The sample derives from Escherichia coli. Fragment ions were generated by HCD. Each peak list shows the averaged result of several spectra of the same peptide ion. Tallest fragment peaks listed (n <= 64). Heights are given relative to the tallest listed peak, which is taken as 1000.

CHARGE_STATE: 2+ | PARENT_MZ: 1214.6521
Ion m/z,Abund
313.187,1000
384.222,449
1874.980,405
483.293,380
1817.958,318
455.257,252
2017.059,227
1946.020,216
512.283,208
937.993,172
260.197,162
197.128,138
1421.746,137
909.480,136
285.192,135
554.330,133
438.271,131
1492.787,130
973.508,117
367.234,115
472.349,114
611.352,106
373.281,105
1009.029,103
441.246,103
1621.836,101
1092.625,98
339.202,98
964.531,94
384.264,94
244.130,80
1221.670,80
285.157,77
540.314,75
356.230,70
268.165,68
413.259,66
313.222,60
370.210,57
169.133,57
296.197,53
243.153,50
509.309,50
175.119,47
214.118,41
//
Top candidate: AAVAVAAGPVEAAEEKTEFDVILK (99%)
Mods: none
Bonds covered: 14 of 23
From protein: Large ribosomal subunit protein bL12 (rplL, P0A7K2)
Residues: 37-60
Order not fixed by the main ion series: A1-A4, P9-V10, A13-E14, T17-D20, L23-K24
Fragment matches: 169.133 (PV-CO internal), 197.128 (PV internal), 260.197 (y_2), 285.192 (a_4), 313.187 (b_4), 373.281 (y_3), 472.349 (y_4), 483.293 (b_6), 554.330 (b_7), 611.352 (b_8), 909.480 (y_16++), 937.993 (y_17++), 964.531 (y_8), 973.508 (y_18++), 1009.029 (y_19++), 1092.625 (y_9), 1221.670 (y_10), 1421.746 (y_12), 1492.787 (y_13), 1621.836 (y_14), 1817.958 (y_16), 1874.980 (y_17), 1946.020 (y_18), 2017.059 (y_19)